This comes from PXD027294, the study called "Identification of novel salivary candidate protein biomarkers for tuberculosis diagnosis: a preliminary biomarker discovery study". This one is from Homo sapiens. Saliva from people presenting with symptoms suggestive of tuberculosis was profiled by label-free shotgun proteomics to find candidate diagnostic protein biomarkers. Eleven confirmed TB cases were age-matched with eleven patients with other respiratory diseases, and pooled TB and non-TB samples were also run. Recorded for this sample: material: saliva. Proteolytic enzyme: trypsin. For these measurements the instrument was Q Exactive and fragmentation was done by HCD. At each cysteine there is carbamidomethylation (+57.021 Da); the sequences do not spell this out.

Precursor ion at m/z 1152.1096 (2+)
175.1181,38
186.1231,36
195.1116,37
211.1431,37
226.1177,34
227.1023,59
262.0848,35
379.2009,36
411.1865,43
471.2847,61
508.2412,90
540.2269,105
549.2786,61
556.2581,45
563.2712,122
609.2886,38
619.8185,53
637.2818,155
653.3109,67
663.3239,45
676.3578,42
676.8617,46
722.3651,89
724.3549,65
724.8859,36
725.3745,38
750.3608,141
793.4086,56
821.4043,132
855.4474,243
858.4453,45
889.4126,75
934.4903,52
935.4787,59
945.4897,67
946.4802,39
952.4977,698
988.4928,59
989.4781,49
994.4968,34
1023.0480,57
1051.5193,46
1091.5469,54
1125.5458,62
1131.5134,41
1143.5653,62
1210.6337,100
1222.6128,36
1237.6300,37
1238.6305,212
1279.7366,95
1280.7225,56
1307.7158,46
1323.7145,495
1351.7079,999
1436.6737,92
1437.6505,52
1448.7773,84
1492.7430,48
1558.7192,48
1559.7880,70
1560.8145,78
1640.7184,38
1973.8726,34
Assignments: b12+ 1351.7079, y9+ 952.4977, a12+ 1323.7145, y8+ 855.4474, b11+ 1238.6305, int PPPSEE 637.2818, b10++ 563.2712, int PPSEE 540.2269, a11+ 1210.6337, int PPPSE 508.2412, b13+ 1448.7773, b8+ 889.4126, int PPSEEL 653.3109, b10+ 1125.5458, int PE 227.1023, b9+ 988.4928, y18++ 1023.0480, b11++ 619.8185, y9-H2O+ 934.4903, b12++ M+1 676.8617, int PSEEL 556.2581, b6+ 663.3239, int PPSE 411.1865, b12++ 676.3578, int LP 211.1431, int PP 195.1116, b13++ 724.8859, b18++ 994.4968
Assignment: SGNTFRPEVHLLPPPSEELAL (confidence 90%)
Mods: none
Calculated mass: 2302.1957 Da
Explained intensity: 67%
Cleavages seen: 9 of 20
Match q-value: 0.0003
Neutral mass: 2302.205 Da
Termini: one end was not made by the enzyme
Order not shown by the fragments: S1-N3, T4-R6, P7-E8, P14-E18, L19-L21